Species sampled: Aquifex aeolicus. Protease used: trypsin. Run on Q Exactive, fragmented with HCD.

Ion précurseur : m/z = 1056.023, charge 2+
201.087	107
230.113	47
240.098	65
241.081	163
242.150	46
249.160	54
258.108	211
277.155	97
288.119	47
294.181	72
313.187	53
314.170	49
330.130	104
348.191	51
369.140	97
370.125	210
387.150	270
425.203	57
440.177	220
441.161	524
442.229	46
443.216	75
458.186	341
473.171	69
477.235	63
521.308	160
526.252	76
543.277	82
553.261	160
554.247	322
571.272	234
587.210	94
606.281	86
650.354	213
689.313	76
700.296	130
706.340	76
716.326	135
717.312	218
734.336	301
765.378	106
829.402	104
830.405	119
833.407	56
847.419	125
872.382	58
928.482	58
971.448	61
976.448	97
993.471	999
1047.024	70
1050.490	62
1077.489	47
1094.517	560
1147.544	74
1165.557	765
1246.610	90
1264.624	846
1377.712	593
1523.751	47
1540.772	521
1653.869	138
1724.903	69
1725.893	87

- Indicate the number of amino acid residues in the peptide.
  The peptide is 18 residues long.

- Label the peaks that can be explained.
  201.087 int. EA | 230.113 a2 | 240.098 b2-H2O | 241.081 b2-NH3 | 258.108 b2 | 277.155 y2-NH3 | 294.181 y2 | 314.170 int. EAL | 330.130 int. EEA | 348.191 int. ALY | 369.140 b3-H2O | 370.125 b3-NH3 | 387.150 b3 | 440.177 b4-H2O | 441.161 b4-NH3 | 443.216 int. EEAL | 458.186 b4 | 473.171 int. PMDE | 477.235 int. EALY | 521.308 y4 | 543.277 a5 | 553.261 b5-H2O | 554.247 b5-NH3 | 571.272 b5 | 587.210 int. PMDEN | 650.354 y5 | 700.296 int. PMDENL | 706.340 a6 | 716.326 b6-H2O | 717.312 b6-NH3 | 734.336 b6 | 765.378 y6 | 829.402 b7-H2O | 847.419 b7 | 928.482 b8-H2O | 976.448 y8-NH3 | 993.471 y8 | 1047.024 parent-H2O 2+ | 1077.489 y9-NH3 | 1094.517 y9 | 1147.544 y10-H2O | 1165.557 y10 | 1246.610 y11-H2O | 1264.624 y11 | 1377.712 y12 | 1523.751 y13-NH3 | 1540.772 y13 | 1653.869 y14 | 1724.903 y15 | 1725.893 y15 13C

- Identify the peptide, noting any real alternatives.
    QEEALYIVATPMDENLFK, confident, 99%

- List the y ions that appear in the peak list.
  y2, y4, y5, y6, y8, y9, y10, y11, y12, y13, y14 and y15.

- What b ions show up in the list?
  b2, b3, b4, b5, b6 and b7.